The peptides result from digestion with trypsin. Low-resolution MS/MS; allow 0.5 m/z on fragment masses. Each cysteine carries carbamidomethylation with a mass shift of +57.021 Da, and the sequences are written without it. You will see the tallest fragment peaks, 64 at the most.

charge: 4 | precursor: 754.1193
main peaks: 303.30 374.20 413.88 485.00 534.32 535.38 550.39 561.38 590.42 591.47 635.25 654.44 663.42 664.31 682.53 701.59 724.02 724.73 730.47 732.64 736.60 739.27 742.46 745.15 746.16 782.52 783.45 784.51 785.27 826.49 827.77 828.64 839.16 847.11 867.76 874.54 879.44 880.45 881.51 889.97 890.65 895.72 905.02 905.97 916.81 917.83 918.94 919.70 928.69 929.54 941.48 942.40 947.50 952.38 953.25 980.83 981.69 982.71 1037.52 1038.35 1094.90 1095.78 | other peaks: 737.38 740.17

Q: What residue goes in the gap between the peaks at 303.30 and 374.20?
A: Gap: 70.90 | Match: alanine (A) | Residue mass: 71.04

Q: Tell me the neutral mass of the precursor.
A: 3012.448 Da, calculated as (m/z − 1.00728) × 4.

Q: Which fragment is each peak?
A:
303.30,y3
374.20,y4
534.32,y5
663.42,y6
826.49,y7
413.88,y7^2
941.48,y8
745.15,y22^3
782.52,b7
879.44,b8
590.42,b12^2
916.81,b18^2
952.38,b19^2
980.83,b20^2
1094.90,b22^2
730.47,b22^3
827.77,b24^3
1037.52,b10 or b21^2
535.38,y5+i
783.45,b7+i
942.40,y8+i

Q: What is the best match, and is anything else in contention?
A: YPATHLVPSAAAPGHVYVAGLDYECAAGR (99%)

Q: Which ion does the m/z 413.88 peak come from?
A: m/z 413.88 represents y7^2, namely the last 7 residues (YECAAGR), charge 2+.

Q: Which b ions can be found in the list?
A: b7, b8, b12, b18, b19, b20, b22 and b24.